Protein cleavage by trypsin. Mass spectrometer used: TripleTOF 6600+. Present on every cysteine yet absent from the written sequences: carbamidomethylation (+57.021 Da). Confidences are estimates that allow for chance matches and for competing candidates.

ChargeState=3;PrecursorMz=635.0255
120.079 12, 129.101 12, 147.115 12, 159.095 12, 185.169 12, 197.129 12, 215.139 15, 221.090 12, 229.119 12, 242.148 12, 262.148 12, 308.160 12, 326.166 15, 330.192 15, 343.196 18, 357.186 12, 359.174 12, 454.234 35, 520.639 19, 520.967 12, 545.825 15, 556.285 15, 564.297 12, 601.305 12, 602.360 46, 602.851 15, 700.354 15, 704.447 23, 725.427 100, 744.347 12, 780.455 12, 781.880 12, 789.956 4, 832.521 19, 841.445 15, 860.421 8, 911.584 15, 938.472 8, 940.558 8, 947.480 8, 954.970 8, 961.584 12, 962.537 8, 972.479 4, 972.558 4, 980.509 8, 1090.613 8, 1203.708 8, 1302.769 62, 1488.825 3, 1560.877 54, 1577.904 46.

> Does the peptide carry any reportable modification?
Yes, it carries cyclisation to pyroglutamate on the N-terminus.

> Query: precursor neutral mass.
First m/z − 1.00728, then × 3: 1902.055 Da.

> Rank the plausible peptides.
{"[-17.0265]-QTIQFVLEEKPHPLLK": 0.99}

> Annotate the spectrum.
y12++: 725.427
y11: 1302.769
y13-NH3: 1560.877
y13: 1577.904
y10++: 602.360
b4: 454.234
y6: 704.447
internal TIQ: 343.196
b3: 326.166
internal TI: 215.139
y9++: 545.825
b6: 700.354
F immonium: 120.079
y1-H2O: 129.101
y1: 147.115
internal TI-H2O: 197.129
internal IQ: 242.148
b3-H2O: 308.160
b5: 601.305
y13-H2O++: 780.455
y8: 961.584
y9: 1090.613
y10: 1203.708